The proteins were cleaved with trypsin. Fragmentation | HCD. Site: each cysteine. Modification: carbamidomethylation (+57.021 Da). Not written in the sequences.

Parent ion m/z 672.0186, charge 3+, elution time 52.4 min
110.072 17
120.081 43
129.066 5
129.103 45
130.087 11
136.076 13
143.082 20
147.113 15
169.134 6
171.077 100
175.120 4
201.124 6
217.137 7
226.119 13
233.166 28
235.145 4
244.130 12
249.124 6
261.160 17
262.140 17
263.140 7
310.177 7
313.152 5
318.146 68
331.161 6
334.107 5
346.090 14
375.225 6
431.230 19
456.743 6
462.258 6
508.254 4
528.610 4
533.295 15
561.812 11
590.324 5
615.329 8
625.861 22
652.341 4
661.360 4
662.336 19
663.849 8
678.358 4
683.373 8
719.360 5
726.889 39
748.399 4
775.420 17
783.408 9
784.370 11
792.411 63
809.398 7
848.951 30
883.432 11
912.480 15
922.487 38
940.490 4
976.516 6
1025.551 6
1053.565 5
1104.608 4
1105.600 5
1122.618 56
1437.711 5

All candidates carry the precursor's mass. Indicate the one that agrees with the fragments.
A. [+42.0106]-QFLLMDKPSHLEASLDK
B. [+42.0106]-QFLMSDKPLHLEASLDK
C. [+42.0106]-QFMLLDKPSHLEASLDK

B - [+42.0106]-QFLMSDKPLHLEASLDK.

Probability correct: 99%
Fragment assignments: 110.07 = imm. H | 120.08 = imm. F | 129.10 = y1-H2O | 130.09 = y1-NH3 | 143.08 = a1 | 147.11 = y1 | 171.08 = b1 | 201.12 = int SL | 233.17 = int FL-CO | 244.13 = y2-H2O | 261.16 = int FL | 262.14 = y2 | 313.15 = int SDK-H2O | 318.15 = b2 | 331.16 = int SDK | 334.11 = int MSD | 375.23 = y3 | 431.23 = b3 | 456.74 = y8²⁺ | 462.26 = y4 | 528.61 = y14³⁺ | 533.30 = y5 | 561.81 = y10²⁺ | 615.33 = y16³⁺ | 625.86 = y11²⁺ | 662.34 = y6 | 683.37 = y12²⁺ | 726.89 = y13²⁺ | 775.42 = y7 | 783.41 = y14-H2O²⁺ | 792.41 = y14²⁺ | 848.95 = y15²⁺ | 912.48 = y8 | 922.49 = y16²⁺ | 1104.61 = y10-H2O | 1105.60 = y10-NH3 | 1122.62 = y10